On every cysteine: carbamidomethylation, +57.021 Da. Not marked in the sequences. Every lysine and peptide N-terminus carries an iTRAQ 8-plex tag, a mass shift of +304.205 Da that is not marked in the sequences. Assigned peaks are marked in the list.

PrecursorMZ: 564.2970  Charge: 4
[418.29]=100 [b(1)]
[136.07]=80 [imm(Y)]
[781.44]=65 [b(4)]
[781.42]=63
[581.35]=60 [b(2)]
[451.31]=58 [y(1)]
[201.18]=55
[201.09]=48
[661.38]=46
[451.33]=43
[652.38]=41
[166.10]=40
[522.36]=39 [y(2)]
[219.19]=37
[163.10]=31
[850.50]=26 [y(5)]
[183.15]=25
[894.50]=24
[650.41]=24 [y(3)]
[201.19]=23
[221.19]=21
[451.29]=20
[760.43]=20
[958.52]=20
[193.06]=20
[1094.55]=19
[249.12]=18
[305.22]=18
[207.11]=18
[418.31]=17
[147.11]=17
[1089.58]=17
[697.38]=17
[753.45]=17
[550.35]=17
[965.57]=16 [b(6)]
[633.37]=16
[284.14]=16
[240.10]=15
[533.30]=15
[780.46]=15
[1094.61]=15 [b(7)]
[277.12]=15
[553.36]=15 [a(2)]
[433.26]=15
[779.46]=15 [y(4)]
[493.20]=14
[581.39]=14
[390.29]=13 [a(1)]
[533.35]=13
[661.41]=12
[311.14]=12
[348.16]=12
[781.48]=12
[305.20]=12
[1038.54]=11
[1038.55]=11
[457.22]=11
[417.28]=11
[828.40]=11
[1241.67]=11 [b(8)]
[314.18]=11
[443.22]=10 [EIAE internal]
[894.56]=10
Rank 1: LYAEIAEFYAEQAK (prob. 0.99)
Formula: C91[13C]14H160N22[15N]2O30
Precursor error: -24.5 ppm
Explained intensity: 35%
Backbone bonds with an ion: 11 of 13
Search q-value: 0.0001
Neutral mass: 2253.159 Da
Order taken from the database: A3-E4, I5-A6

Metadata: The sample was prepared from Arachis hypogaea. Digestion: trypsin. Instrument for these spectra: TripleTOF 5600.